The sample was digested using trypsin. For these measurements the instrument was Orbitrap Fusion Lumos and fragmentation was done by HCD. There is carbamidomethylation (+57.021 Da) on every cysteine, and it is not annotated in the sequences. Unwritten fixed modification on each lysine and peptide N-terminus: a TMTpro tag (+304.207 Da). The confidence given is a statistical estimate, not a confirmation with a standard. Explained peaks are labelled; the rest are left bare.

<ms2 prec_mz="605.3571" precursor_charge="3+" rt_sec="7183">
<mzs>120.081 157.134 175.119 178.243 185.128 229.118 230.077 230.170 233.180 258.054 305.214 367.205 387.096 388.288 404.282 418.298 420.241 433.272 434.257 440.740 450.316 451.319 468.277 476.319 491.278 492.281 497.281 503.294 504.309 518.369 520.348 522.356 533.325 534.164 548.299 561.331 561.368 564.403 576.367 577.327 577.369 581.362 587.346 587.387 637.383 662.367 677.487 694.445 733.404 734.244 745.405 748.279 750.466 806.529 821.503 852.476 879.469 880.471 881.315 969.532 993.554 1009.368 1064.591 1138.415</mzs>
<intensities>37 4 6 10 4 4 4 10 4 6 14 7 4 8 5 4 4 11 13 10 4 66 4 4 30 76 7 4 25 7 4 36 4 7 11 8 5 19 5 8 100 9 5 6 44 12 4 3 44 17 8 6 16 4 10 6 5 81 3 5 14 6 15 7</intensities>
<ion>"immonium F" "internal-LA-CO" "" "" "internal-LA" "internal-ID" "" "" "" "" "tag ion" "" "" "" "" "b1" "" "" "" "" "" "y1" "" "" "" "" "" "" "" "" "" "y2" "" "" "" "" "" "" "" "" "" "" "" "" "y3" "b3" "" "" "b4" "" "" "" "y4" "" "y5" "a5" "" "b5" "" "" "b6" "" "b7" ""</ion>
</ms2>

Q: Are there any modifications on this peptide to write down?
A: No modification to report.

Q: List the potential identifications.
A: LEDAFLAIDAK
Probability: 0.99